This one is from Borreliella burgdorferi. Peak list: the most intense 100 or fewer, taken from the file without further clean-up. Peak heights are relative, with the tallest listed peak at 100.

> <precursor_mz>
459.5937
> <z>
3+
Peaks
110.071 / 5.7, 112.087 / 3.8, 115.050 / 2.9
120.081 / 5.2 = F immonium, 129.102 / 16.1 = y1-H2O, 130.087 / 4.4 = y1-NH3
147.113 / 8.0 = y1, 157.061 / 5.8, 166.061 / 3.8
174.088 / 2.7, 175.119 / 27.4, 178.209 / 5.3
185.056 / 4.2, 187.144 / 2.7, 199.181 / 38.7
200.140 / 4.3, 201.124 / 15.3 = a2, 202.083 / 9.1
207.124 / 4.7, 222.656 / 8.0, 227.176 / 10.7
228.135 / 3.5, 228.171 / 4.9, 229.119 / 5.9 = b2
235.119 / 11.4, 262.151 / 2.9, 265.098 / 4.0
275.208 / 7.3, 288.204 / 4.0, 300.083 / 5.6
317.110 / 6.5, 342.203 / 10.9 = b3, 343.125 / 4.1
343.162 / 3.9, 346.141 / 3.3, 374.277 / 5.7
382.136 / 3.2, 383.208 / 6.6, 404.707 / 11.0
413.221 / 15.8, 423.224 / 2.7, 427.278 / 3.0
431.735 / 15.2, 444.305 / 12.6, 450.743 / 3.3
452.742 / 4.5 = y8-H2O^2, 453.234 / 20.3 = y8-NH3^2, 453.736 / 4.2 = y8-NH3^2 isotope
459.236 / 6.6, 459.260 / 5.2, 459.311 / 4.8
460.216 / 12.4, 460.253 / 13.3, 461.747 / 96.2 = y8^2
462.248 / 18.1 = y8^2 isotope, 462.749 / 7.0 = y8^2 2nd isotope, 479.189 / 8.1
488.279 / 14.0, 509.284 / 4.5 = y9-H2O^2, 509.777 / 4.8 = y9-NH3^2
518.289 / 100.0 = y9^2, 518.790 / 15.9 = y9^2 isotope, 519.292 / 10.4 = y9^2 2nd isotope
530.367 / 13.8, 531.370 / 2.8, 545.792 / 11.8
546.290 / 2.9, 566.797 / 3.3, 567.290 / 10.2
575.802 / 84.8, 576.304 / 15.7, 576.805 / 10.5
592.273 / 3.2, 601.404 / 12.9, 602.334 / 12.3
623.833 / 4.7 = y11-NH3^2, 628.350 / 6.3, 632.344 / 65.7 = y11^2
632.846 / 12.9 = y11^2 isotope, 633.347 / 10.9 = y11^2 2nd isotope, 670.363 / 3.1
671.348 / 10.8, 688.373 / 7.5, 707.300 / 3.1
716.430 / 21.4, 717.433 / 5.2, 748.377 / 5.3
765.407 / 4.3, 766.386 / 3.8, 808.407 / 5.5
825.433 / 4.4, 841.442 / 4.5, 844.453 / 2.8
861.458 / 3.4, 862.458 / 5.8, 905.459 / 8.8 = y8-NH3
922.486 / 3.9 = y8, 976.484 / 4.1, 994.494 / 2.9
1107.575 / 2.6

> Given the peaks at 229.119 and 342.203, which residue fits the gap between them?
The gap equals 113.084 and corresponds to leucine or isoleucine (L/I), which has a residue mass of 113.084.

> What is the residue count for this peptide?
It has 12 residues.

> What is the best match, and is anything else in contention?
IN[Deamidated]ILFEDAIISK [0.95]

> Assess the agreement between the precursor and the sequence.
Taking 459.5939 as the calculated m/z, the error equals -0.4 ppm.

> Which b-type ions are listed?
b2 and b3.

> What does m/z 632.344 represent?
At m/z 632.344 the ion is y11^2, which denotes the last 11 residues (NILFEDAIISK), charge 2+.

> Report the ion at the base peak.
Assignment for m/z 518.289: y9^2, i.e. the last 9 residues (LFEDAIISK), charge 2+.